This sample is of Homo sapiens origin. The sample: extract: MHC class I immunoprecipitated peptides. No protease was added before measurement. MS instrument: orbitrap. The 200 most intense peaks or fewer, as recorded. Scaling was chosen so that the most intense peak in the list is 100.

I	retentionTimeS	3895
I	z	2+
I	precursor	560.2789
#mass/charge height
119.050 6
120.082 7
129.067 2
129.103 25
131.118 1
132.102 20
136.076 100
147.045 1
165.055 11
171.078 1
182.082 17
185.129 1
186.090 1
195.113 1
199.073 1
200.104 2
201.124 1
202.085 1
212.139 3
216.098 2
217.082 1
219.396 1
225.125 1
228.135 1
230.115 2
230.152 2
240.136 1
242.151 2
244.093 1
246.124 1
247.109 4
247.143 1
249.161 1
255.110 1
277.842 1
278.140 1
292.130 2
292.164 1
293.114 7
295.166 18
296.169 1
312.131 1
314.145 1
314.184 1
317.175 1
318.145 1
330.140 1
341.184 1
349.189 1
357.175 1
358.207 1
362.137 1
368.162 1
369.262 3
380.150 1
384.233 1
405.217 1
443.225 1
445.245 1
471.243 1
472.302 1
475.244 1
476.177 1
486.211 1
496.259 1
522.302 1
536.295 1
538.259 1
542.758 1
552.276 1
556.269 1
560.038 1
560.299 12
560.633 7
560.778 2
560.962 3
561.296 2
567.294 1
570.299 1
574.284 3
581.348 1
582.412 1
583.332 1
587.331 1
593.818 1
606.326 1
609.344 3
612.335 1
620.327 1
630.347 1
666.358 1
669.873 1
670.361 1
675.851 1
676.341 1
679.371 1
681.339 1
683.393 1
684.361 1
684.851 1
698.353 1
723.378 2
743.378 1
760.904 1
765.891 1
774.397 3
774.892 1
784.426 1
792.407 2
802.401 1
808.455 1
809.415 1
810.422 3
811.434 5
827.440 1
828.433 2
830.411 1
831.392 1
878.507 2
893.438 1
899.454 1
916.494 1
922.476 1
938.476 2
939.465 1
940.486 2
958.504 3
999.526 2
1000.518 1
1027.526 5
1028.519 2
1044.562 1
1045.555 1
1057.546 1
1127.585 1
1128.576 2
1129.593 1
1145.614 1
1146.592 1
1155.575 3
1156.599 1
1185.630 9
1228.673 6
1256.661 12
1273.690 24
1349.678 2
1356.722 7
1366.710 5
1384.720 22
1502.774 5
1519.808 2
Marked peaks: Y immonium (136.076); y1 (182.082); F immonium (120.082); y2-NH3 (293.114); b5 (609.344); b8 (810.422); b9 (938.476); b7 (723.378); y2-H2O (292.130); b8-H2O (792.407); b4 (496.259); int LGG (228.135); a5 (581.348); b6 (666.358); b3 (349.189); int GGS (202.085); b2 (292.164); int YGF (368.162); int GGSQ (330.140); y3-NH3 (380.150)
Best match: KYGFLGGSQY (firm)
Chemical formula: C53H74N12O15
Precursor error: +3.2 ppm
Bonds covered: 8 of 9
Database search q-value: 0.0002
Protein match: TBC1 domain family member 10B (TBC1D10B, Q4KMP7)
Neutral mass: 1118.543 Da